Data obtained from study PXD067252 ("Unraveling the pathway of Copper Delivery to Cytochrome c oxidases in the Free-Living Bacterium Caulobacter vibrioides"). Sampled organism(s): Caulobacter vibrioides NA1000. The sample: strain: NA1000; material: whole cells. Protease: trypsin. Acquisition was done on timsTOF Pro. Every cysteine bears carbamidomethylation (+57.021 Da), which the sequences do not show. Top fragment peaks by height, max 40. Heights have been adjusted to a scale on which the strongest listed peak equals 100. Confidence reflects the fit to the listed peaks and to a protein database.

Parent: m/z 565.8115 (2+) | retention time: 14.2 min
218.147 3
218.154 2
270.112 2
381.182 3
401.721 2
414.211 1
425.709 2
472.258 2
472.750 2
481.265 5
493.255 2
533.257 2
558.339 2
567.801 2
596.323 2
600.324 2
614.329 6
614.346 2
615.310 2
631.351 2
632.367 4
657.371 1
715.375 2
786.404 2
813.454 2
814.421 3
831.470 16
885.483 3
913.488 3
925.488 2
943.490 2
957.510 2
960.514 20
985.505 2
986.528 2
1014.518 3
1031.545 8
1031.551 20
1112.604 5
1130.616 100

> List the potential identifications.
VAESIREQAK
Estimated probability: 99%
Other contenders: none close

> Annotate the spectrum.
y2+ at 218.147, internal REQ at 414.211, y5-NH3+ at 614.329, y5+ at 631.351, y7-H2O+ at 813.454, y7+ at 831.470, a8+ at 885.483, b8+ at 913.488, y8-NH3+ at 943.490, y8+ at 960.514, y9-NH3+ at 1014.518, y9+ at 1031.545, parent+ at 1130.616

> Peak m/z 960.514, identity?
The peak at m/z 960.514 comes from y8+, that is, the last 8 residues (ESIREQAK), charge 1+.

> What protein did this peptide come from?
Transcription termination/antitermination protein NusG (nusG, A0A0H3CCY8), residues 26 to 35.

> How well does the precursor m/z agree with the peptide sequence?
Using the theoretical m/z of 565.8118, one obtains an error of -0.6 ppm.

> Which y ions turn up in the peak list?
y2, y5, y7, y8 and y9.